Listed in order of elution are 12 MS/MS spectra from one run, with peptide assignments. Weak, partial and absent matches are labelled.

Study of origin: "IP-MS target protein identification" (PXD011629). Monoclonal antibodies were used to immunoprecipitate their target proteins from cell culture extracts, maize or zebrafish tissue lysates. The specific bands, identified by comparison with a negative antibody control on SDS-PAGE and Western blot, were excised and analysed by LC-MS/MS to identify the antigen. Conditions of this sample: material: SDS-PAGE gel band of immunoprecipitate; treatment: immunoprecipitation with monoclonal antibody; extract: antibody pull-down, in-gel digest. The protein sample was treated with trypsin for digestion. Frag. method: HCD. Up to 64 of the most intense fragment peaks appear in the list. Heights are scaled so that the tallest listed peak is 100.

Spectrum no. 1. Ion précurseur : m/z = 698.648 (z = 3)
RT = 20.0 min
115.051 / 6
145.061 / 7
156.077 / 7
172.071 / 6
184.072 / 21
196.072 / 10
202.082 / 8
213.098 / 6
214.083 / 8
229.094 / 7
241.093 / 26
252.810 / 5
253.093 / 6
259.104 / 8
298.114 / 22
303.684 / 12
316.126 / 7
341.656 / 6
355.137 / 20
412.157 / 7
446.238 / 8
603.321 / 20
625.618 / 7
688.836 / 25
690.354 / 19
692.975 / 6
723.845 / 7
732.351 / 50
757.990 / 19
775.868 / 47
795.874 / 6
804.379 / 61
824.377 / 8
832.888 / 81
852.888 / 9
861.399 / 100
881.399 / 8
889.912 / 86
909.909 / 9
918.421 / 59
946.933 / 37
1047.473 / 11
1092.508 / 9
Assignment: unknown

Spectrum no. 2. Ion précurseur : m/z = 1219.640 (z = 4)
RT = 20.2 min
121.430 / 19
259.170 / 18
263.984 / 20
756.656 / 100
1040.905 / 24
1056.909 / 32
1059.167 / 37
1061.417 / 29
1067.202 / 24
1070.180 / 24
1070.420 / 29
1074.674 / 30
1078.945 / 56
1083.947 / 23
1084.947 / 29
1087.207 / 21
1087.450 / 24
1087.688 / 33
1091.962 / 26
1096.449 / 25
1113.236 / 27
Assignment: unknown

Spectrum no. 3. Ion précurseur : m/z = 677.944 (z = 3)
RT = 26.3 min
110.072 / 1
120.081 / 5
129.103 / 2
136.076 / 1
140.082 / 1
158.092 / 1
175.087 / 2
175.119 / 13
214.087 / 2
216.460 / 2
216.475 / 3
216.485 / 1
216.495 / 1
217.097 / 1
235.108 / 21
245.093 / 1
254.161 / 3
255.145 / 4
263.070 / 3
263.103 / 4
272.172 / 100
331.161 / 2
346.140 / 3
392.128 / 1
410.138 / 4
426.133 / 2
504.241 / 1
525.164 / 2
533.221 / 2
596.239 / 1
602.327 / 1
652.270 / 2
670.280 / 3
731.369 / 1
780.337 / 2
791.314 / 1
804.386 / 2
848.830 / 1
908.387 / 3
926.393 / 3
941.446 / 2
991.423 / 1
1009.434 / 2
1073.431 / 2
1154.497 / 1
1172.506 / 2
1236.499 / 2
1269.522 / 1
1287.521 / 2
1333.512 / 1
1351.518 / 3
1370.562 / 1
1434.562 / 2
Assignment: DFM[Oxidation]DYM[Oxidation]GAQHSDSKDPR
Confidence: 0.99
Formula: C83H122N24O32S2
Backbone bonds with an ion: 8 of 16
Peaks accounted for:
110.072 / 1 <Imm-H>
120.081 / 5 <Imm-F>
129.103 / 2 <unassigned>
136.076 / 1 <Imm-Y>
140.082 / 1 <unassigned>
158.092 / 1 <y1-NH3>
175.087 / 2 <unassigned>
175.119 / 13 <y1>
214.087 / 2 <unassigned>
216.460 / 2 <unassigned>
216.475 / 3 <unassigned>
216.485 / 1 <unassigned>
216.495 / 1 <unassigned>
217.097 / 1 <unassigned>
235.108 / 21 <a2>
245.093 / 1 <b2-H2O>
254.161 / 3 <y2-H2O>
255.145 / 4 <y2-NH3>
263.070 / 3 <int M[Oxidation]D>
263.103 / 4 <b2>
272.172 / 100 <y2>
331.161 / 2 <int DSK>
346.140 / 3 <b3-CH4SO>
392.128 / 1 <b3-H2O>
410.138 / 4 <b3>
426.133 / 2 <int M[Oxidation]DY>
504.241 / 1 <unassigned>
525.164 / 2 <b4>
533.221 / 2 <unassigned>
596.239 / 1 <unassigned>
602.327 / 1 <y5>
652.270 / 2 <unassigned>
670.280 / 3 <unassigned>
731.369 / 1 <unassigned>
780.337 / 2 <unassigned>
791.314 / 1 <unassigned>
804.386 / 2 <y7>
848.830 / 1 <unassigned>
908.387 / 3 <unassigned>
926.393 / 3 <unassigned>
941.446 / 2 <y8>
991.423 / 1 <unassigned>
1009.434 / 2 <unassigned>
1073.431 / 2 <unassigned>
1154.497 / 1 <unassigned>
1172.506 / 2 <unassigned>
1236.499 / 2 <unassigned>
1269.522 / 1 <unassigned>
1287.521 / 2 <unassigned>
1333.512 / 1 <unassigned>
1351.518 / 3 <unassigned>
1370.562 / 1 <unassigned>
1434.562 / 2 <unassigned>

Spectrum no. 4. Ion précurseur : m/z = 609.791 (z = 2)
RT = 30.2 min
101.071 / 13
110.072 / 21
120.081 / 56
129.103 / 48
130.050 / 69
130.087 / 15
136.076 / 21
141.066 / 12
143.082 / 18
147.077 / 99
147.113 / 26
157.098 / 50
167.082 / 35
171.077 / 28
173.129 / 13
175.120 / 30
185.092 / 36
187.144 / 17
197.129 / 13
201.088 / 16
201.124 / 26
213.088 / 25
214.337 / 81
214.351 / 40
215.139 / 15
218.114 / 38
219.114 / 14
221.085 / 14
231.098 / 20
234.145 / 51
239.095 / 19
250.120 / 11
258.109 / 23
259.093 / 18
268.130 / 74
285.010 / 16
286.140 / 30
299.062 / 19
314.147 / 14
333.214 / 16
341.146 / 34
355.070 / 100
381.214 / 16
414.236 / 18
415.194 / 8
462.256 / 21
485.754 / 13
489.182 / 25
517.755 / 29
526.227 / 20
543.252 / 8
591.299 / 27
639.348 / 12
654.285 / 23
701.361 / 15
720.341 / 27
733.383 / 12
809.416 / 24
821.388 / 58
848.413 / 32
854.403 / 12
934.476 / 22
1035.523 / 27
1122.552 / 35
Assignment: unknown

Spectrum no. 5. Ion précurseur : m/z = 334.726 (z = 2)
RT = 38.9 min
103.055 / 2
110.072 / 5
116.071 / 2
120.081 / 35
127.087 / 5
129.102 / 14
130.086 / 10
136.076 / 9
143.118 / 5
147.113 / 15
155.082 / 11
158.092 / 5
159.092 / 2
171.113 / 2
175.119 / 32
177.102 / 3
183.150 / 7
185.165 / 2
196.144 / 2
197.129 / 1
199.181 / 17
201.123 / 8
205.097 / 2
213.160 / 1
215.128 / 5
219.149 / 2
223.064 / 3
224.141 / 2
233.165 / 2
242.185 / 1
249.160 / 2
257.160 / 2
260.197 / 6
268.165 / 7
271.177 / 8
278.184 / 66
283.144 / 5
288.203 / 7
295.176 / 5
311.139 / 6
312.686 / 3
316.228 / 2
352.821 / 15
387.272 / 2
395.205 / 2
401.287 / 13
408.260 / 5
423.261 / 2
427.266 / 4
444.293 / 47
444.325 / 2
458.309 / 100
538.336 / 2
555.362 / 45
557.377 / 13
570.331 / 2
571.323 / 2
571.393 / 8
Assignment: no peptide assigned

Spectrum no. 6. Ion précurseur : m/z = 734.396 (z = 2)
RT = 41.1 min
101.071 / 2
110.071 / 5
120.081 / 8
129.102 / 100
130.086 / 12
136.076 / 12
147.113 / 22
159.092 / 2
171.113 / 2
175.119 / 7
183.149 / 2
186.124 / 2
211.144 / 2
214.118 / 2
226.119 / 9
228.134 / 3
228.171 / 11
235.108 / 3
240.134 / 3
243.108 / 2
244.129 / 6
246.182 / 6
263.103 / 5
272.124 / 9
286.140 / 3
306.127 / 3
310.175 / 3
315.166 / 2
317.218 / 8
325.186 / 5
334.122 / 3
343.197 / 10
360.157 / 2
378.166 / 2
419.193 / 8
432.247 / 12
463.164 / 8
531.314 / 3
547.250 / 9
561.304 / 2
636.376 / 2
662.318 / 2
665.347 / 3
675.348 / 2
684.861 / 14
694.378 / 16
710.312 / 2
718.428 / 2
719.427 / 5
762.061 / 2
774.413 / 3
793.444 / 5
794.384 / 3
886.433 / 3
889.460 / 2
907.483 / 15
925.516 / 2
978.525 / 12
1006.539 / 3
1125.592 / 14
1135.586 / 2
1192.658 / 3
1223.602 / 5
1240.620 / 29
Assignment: no reliable match

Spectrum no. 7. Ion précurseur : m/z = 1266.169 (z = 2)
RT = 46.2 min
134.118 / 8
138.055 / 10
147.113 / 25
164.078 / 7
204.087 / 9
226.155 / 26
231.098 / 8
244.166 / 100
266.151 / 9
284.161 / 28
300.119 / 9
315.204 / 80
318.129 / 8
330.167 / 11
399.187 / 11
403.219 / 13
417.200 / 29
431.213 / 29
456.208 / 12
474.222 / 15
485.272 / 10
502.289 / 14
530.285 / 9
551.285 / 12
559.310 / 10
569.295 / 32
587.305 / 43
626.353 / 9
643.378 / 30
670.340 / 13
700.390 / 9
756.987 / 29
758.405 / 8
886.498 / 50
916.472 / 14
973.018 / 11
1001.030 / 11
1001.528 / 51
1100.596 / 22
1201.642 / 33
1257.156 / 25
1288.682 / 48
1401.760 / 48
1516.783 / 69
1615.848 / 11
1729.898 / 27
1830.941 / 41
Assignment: unassigned

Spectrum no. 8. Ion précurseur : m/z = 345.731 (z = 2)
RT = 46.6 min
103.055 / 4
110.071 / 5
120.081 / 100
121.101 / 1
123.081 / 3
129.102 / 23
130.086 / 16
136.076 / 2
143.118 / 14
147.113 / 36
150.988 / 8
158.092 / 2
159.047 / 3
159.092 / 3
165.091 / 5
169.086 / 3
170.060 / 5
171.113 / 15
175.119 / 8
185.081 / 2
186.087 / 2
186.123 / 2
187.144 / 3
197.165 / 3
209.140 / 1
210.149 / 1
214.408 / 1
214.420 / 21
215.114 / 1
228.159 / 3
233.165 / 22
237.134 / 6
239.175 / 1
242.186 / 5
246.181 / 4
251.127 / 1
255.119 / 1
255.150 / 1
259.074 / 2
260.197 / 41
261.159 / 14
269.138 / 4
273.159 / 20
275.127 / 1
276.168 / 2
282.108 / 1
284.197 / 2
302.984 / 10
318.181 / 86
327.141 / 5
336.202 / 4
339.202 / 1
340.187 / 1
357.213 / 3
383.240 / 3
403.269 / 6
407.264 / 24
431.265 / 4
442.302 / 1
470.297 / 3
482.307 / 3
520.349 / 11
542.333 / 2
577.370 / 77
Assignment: none found

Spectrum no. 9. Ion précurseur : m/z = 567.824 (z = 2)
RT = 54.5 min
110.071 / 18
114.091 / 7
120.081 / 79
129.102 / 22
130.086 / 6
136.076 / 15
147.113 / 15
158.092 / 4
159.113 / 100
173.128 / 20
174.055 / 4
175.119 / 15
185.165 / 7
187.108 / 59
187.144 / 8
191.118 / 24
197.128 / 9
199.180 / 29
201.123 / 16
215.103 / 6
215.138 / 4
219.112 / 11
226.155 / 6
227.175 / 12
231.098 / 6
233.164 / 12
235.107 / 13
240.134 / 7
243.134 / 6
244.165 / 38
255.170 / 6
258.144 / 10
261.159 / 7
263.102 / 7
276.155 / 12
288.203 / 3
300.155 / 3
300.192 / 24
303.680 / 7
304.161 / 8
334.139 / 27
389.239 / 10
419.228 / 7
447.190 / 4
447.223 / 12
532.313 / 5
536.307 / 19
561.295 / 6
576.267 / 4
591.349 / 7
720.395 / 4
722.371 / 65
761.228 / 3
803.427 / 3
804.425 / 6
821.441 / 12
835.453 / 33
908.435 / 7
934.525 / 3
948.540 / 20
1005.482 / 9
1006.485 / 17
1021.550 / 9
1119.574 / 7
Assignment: LSLTEFSLPK
Confidence: 0.98
Formula: C53H87N11O16
Backbone bonds with an ion: 7 of 9
Peaks accounted for:
110.071 / 18 <unassigned>
114.091 / 7 <unassigned>
120.081 / 79 <Imm-F>
129.102 / 22 <y1-H2O>
130.086 / 6 <y1-NH3>
136.076 / 15 <unassigned>
147.113 / 15 <y1>
158.092 / 4 <unassigned>
159.113 / 100 <unassigned>
173.128 / 20 <a2>
174.055 / 4 <unassigned>
175.119 / 15 <unassigned>
185.165 / 7 <unassigned>
187.108 / 59 <unassigned>
187.144 / 8 <unassigned>
191.118 / 24 <unassigned>
197.128 / 9 <unassigned>
199.180 / 29 <unassigned>
201.123 / 16 <b2>
215.103 / 6 <unassigned>
215.138 / 4 <unassigned>
219.112 / 11 <unassigned>
226.155 / 6 <y2-H2O>
227.175 / 12 <unassigned>
231.098 / 6 <unassigned>
233.164 / 12 <unassigned>
235.107 / 13 <unassigned>
240.134 / 7 <unassigned>
243.134 / 6 <unassigned>
244.165 / 38 <y2>
255.170 / 6 <unassigned>
258.144 / 10 <unassigned>
261.159 / 7 <unassigned>
263.102 / 7 <unassigned>
276.155 / 12 <unassigned>
288.203 / 3 <unassigned>
300.155 / 3 <unassigned>
300.192 / 24 <unassigned>
303.680 / 7 <unassigned>
304.161 / 8 <unassigned>
334.139 / 27 <unassigned>
389.239 / 10 <unassigned>
419.228 / 7 <unassigned>
447.190 / 4 <unassigned>
447.223 / 12 <unassigned>
532.313 / 5 <unassigned>
536.307 / 19 <unassigned>
561.295 / 6 <unassigned>
576.267 / 4 <unassigned>
591.349 / 7 <y5>
720.395 / 4 <y6>
722.371 / 65 <unassigned>
761.228 / 3 <unassigned>
803.427 / 3 <y7-H2O>
804.425 / 6 <unassigned>
821.441 / 12 <y7>
835.453 / 33 <unassigned>
908.435 / 7 <unassigned>
934.525 / 3 <y8>
948.540 / 20 <unassigned>
1005.482 / 9 <unassigned>
1006.485 / 17 <unassigned>
1021.550 / 9 <y9>
1119.574 / 7 <unassigned>
Probably co-isolated: SVLIGEFLEK (2+), giving b2 187.108, y2 276.155, b3 300.192, y3 389.239, y4 536.307, y6 722.371, y7 835.453, y8 948.540

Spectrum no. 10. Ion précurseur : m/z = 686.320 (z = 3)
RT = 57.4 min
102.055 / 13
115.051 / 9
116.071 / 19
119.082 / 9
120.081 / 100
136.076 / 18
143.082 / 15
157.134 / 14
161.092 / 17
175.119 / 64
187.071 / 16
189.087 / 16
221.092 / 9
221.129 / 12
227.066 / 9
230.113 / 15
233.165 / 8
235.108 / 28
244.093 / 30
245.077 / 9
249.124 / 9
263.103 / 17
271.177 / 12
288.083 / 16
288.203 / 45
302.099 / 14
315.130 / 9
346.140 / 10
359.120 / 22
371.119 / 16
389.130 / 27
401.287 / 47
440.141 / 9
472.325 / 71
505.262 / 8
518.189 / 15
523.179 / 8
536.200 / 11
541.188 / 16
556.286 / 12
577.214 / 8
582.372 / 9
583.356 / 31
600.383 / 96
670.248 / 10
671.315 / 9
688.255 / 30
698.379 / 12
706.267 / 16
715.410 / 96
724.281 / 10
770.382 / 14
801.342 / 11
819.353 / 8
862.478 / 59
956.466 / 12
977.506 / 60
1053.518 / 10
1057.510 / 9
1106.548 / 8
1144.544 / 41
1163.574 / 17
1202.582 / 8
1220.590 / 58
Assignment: no peptide assigned

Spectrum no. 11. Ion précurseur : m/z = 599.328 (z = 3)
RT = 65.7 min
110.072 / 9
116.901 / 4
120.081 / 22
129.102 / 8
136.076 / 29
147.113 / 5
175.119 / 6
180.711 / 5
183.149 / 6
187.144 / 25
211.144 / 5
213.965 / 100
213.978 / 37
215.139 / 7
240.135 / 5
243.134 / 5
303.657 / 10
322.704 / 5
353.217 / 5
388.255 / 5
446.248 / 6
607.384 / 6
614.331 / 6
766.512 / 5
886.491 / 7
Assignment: unidentified

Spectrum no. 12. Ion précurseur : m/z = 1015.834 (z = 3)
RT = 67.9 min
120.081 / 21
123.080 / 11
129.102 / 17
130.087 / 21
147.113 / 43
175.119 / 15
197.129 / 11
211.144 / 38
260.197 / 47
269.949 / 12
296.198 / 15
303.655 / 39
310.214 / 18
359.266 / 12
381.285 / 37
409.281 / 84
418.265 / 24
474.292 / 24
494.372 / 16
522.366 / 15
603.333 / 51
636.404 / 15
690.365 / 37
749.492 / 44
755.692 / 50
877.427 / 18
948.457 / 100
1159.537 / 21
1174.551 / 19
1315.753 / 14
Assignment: unassigned